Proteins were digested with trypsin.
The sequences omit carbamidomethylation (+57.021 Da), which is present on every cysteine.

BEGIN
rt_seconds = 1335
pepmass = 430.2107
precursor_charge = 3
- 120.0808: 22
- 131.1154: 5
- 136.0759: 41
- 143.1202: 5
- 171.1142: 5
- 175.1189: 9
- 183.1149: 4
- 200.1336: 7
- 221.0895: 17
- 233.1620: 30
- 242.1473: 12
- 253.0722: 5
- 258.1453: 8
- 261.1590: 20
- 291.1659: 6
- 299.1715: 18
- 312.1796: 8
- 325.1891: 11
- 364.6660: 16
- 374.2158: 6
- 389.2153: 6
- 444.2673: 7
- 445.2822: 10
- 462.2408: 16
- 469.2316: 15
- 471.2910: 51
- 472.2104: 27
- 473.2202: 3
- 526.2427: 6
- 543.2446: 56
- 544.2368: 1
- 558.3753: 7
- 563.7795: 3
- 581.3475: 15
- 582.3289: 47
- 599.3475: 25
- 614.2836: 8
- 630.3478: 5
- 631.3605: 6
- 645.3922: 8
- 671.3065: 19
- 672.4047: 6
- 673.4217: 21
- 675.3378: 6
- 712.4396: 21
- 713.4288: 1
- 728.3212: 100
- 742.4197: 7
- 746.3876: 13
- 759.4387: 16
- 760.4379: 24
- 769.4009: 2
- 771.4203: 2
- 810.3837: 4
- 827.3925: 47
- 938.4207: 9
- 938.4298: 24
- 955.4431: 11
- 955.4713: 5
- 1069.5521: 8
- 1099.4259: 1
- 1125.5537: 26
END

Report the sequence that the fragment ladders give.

The precursor is at m/z 430.2107, its charge is 3+, and its neutral mass is 1287.610 Da.

The y series goes from the C-terminus, and its starting value is water plus a proton (19.018):
y1 175.1189: +156.1011 = R
y2 312.1796: +137.0607 = H
y3 472.2104: +160.0308 = C(+57.02)
y4 543.2446: +71.0342 = A
y5 614.2836: +71.0390 = A
y6 671.3065: +57.0229 = G
y7 728.3212: +57.0147 = G
y8 827.3925: +99.0713 = V
y9 955.4431: +128.0506 = Q
y11 1125.5537: +170.1106 = a gap (could be A + V, or G + L/I, in either order)
From the last y ion to the intact peptide (MH+): 163.06 = Y

In the b series, reading runs from the N-terminus and begins at a proton (1.007):
b2 221.0895: +220.0822 = a gap (could be G + Y, in either order)
b4 462.2408: +241.1513 = a gap (could be L/I + Q, in either order)
b ion 675.3378: +213.0970 = a gap (could be N + V, in either order)
b ion 746.3876: +71.0498 = A

The complement of y 1125.5537 lies 57.02 from b 221.0895: G
The complement of y 955.4431 lies 113.09 from b 221.0895: L/I

For the matched peptide, YGLQVGGAACHR, the calculated mass is 1287.614 Da. Caveat: nothing in these steps tells L from I.

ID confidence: confident, 99%
Ion assignments: y1 at 175.1189 | y2 at 312.1796 | y3 at 472.2104 | y4 at 543.2446 | y5 at 614.2836 | y6 at 671.3065 | y7 at 728.3212 | y7^2 at 364.6660 | y8 at 827.3925 | y9 at 955.4431 | y11 at 1125.5537 | b2 at 221.0895 | b4 at 462.2408 | b7 at 675.3378 | b8 at 746.3876 | y8-17 at 810.3837 | y9-17 at 938.4298 | internal GL at 171.1142 | internal LQ at 242.1473 | internal GLQ at 299.1715 | imm Y at 136.0759